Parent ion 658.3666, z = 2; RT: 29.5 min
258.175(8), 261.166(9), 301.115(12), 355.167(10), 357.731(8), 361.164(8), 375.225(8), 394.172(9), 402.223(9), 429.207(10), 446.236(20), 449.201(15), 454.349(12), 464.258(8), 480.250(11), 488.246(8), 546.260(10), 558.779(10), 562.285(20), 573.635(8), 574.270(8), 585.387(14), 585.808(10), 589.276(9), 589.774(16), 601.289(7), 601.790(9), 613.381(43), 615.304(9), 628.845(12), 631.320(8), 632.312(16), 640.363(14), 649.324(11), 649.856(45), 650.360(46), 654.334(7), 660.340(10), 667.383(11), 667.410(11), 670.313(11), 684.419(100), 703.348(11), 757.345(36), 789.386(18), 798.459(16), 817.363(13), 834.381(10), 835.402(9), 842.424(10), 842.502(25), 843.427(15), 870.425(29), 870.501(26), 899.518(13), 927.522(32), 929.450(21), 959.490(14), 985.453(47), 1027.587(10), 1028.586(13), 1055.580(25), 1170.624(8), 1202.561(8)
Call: RIVLMAWGQNK 99%
Mods: none | Elemental formula: C59H98N18O14S | Monoisotopic mass: 1314.7231 Da | Error: -3.4 ppm | Neutral mass: 1314.719 Da | Order not shown by the fragments: R1-L4, N10-K11
Peak assignments:
258.175(8) unassigned, 261.166(9) unassigned, 301.115(12) unassigned, 355.167(10) unassigned, 357.731(8) unassigned, 361.164(8) unassigned, 375.225(8) unassigned, 394.172(9) unassigned, 402.223(9) unassigned, 429.207(10) y4-NH3, 446.236(20) y4, 449.201(15) unassigned, 454.349(12) unassigned, 464.258(8) b8^2+, 480.250(11) unassigned, 488.246(8) unassigned, 546.260(10) unassigned, 558.779(10) unassigned, 562.285(20) unassigned, 573.635(8) unassigned, 574.270(8) unassigned, 585.387(14) a5, 585.808(10) unassigned, 589.276(9) unassigned, 589.774(16) unassigned, 601.289(7) unassigned, 601.790(9) unassigned, 613.381(43) b5, 615.304(9) unassigned, 628.845(12) unassigned, 631.320(8) unassigned, 632.312(16) y5, 640.363(14) unassigned, 649.324(11) unassigned, 649.856(45) prec-NH3^2+, 650.360(46) prec-NH3^2+ isotope, 654.334(7) unassigned, 660.340(10) unassigned, 667.383(11) b6-NH3, 667.410(11) unassigned, 670.313(11) unassigned, 684.419(100) b6, 703.348(11) y6, 757.345(36) unassigned, 789.386(18) unassigned, 798.459(16) unassigned, 817.363(13) y7-NH3, 834.381(10) y7, 835.402(9) unassigned, 842.424(10) unassigned, 842.502(25) a7, 843.427(15) unassigned, 870.425(29) unassigned, 870.501(26) b7, 899.518(13) unassigned, 927.522(32) b8, 929.450(21) unassigned, 959.490(14) unassigned, 985.453(47) unassigned, 1027.587(10) a9, 1028.586(13) a9 isotope, 1055.580(25) b9, 1170.624(8) unassigned, 1202.561(8) unassigned

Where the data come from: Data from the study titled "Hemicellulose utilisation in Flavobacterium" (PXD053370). Sample species: Flavobacterium sp. F52. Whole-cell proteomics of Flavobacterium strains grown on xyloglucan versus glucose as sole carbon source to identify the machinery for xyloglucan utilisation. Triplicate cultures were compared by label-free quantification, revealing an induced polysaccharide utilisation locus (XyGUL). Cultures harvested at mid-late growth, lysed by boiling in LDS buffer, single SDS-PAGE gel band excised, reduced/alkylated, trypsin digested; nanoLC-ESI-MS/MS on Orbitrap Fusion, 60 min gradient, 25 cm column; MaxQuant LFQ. Experimental condition: strain: DSM2064 (UW101); material: whole cells; medium: minimal A medium with xyloglucan. The peptides come from proteins digested with trypsin. The instrument used was Orbitrap Fusion.